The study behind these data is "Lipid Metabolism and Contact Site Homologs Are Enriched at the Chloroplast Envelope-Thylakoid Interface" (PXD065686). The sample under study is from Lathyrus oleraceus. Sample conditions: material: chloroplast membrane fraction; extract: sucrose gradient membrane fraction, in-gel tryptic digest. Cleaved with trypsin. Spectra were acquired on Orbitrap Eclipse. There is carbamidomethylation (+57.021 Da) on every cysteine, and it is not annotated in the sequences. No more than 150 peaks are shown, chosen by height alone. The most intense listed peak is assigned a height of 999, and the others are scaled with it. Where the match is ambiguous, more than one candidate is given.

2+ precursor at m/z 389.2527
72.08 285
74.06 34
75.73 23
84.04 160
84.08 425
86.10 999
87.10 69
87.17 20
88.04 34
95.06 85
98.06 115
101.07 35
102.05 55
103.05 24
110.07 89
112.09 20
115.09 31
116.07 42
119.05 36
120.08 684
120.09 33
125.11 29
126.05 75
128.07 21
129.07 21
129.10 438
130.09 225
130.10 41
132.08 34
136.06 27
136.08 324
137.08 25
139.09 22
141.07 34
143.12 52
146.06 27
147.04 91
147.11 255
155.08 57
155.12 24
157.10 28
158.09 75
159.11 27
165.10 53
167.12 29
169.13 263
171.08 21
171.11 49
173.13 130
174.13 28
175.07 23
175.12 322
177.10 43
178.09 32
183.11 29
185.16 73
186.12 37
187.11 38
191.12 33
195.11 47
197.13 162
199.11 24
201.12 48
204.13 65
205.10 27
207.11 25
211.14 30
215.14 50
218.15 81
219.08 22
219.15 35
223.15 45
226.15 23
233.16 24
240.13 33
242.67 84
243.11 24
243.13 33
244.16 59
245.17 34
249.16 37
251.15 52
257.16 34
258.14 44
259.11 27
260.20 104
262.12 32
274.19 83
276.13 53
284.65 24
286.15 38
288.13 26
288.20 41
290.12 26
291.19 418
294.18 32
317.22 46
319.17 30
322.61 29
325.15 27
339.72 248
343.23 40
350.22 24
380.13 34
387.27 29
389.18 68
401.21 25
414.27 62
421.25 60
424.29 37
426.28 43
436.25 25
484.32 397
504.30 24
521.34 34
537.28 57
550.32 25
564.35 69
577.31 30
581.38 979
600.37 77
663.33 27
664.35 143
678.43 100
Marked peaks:
ion	m/z
y1 +R	175.12
y2 +I	288.20
y3 +V	387.27
y4 +P	484.32
y4^2	242.67
y5 +P	581.38
y5^2	291.19
y6 +P	678.43
y6^2	339.72
b2 +VP	197.13
b3 +P	294.18
y1-17	158.09
y5-17	564.35
a2	169.13
int(PP-28)	167.12
int(PP)	195.11
imm. V	72.08
imm. L/I	86.10
imm. R-17	112.09
imm. L/I 13C	87.10
Shortlist:
  VPPPVIR, 0.99
Precursor mass error: -0.0 ppm
Intensity explained: 41%
Bond coverage: 6 of 6
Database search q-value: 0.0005
Taxon: Pisum sativum
Neutral mass: 776.491 Da